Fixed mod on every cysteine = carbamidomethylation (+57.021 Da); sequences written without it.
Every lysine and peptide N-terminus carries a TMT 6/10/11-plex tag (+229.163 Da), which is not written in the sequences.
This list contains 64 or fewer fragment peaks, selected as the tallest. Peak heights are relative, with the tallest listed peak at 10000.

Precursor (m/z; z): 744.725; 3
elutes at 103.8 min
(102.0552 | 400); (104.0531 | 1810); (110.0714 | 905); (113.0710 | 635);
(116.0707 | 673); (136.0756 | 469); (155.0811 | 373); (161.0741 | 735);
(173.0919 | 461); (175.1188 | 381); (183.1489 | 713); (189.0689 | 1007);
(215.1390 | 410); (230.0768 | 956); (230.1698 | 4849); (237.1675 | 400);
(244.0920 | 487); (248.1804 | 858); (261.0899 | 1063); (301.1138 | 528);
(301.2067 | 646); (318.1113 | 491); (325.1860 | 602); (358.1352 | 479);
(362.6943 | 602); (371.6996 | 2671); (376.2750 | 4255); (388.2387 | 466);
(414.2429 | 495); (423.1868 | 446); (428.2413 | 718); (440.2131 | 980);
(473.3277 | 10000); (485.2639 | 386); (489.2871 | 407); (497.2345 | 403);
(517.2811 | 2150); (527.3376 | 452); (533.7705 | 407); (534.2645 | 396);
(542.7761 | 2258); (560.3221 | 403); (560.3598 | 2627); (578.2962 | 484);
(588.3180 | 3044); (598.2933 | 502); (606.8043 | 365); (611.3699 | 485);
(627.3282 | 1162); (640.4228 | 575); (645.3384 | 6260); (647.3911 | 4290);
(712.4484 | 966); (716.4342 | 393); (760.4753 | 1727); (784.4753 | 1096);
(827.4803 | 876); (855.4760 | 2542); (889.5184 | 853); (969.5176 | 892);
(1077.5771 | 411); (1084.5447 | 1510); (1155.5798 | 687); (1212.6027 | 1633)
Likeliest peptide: ASEAGPLNDAGMELSSPK
Conf.: secure, 99%
Mods: only the fixed ones; Elemental formula: C89[13C]8H160N22[15N]2O33S; Intensity explained: 76%; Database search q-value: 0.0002; Protein match: Golgb1 protein (Golgb1, B2RWW2); Organism: Mus musculus; Observed mass: 2231.153 Da; Stretches of unproven order: P6-L7
Ions assigned: 102.0552: immonium E, 104.0531: immonium M, 155.0811: int GP, 161.0741: int GM-CO, 189.0689: int GM, 230.0768: int ND, 230.1698: tag ion, 237.1675: y2^2, 244.0920: int DAG, 261.0899: int ME, 301.1138: int NDA, 301.2067: b1, 318.1113: int GME, 325.1860: int PLN, 358.1352: int NDAG, 376.2750: y1, 388.2387: b2, 440.2131: int PLND, 473.3277: y2, 489.2871: a3, 517.2811: b3, 560.3221: a4, 560.3598: y3, 588.3180: b4, 627.3282: b5-H2O, 645.3384: b5, 647.3911: y4, 760.4753: y5, 827.4803: a7, 855.4760: b7, 889.5184: y6, 969.5176: b8, 1077.5771: y8, 1084.5447: b9, 1155.5798: b10, 1212.6027: b11

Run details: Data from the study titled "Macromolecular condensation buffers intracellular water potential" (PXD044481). The sample is from Mus musculus. Lysis in urea, Lys-C/trypsin digestion, TMT10plex labelling, pooled, basic pH reverse-phase fractionation into 18 fractions, nanoLC-MS/MS on Q Exactive Plus, data-dependent acquisition. Proteins were subjected to digestion with trypsin. MS2 fragmentation method: HCD.